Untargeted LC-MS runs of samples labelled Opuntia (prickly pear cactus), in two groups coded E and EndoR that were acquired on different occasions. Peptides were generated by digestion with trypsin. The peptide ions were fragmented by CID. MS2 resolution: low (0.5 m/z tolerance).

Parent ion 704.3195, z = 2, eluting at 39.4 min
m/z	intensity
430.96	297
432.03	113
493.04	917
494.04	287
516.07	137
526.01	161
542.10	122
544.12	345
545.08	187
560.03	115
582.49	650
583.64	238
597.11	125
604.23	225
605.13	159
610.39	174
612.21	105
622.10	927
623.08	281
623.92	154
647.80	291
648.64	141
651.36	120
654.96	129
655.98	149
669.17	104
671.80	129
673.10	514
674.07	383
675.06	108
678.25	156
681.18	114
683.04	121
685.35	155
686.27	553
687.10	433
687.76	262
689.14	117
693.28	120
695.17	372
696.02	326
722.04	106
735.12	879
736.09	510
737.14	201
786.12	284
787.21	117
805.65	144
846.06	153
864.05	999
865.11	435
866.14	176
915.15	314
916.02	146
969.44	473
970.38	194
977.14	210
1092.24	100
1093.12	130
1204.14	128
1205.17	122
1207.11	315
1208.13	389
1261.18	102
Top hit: ISDDLEIEC[Carbamidomethyl]EGK
How sure: tentative
Next best: ISDDLELEC[Carbamidomethyl]EGK, tentative
Mass alone cannot separate the I and L versions.
Observed mass: 1406.624 Da
Matched peaks (first sequence):
430.96: b4
432.03: b4 isotope
493.04: y4
494.04: y4 isotope
516.07: a5
526.01: b5-H2O
544.12: b5
622.10: y5
623.08: y5 isotope
647.80: y11++
673.10: b6
695.17: prec-H2O++
735.12: y6
736.09: y6 isotope
786.12: b7
787.21: b7 isotope
864.05: y7
865.11: y7 isotope
915.15: b8
916.02: b8 isotope
977.14: y8
1092.24: y9
1204.14: b10
1205.17: b10 isotope
1207.11: y10
1261.18: b11